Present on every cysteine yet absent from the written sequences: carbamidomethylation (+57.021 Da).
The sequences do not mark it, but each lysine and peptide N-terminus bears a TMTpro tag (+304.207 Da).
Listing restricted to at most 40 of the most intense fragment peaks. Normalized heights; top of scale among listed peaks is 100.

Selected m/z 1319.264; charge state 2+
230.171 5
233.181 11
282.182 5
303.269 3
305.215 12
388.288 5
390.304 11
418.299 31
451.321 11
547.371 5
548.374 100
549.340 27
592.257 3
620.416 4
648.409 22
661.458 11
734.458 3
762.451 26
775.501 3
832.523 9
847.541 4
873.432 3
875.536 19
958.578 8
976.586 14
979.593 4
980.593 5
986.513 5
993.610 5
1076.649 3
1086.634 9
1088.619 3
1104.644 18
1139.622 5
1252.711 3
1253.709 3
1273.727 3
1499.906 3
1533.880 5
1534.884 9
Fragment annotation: 451.32 is y1, 548.37 is y2, 661.46 is y3, 775.50 is y4, 832.52 is y5, 979.59 is y6, 1139.62 is y7, 1252.71 is y8, 1533.88 is y11, 418.30 is b1, 549.34 is b2, 648.41 is b3, 762.45 is b4, 875.54 is b5, 976.59 is b6, 1104.64 is b7, 958.58 is b6-H2O, 1086.63 is b7-H2O, 390.30 is a1, 620.42 is a3, 734.46 is a4, 847.54 is a5, 1076.65 is a7, 282.18 is int. PAL, 305.22 is whole tag, 1253.71 is y8 iso1
Proposed peptide: LMVNLTQPALLCFGNLPK 99%
Elemental formula: C108[13C]14H203N25[15N]4O30S2 | Calculated monoisotopic mass: 2636.5043 Da | Bonds covered: 15 of 17 | Protein match: Protein timeless homolog (TIMELESS, Q9UNS1) | Species: Homo sapiens | Stretches of unproven order: P8-L10

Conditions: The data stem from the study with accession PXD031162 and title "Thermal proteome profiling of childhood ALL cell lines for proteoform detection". Sample organism: Homo sapiens. Sample details: material: cells; health: childhood B cell precursor acute lymphoblastic leukemia; extract: soluble protein after heat treatment; fraction: 56. Digestion: trypsin. Run on Q Exactive HF, fragmented with HCD.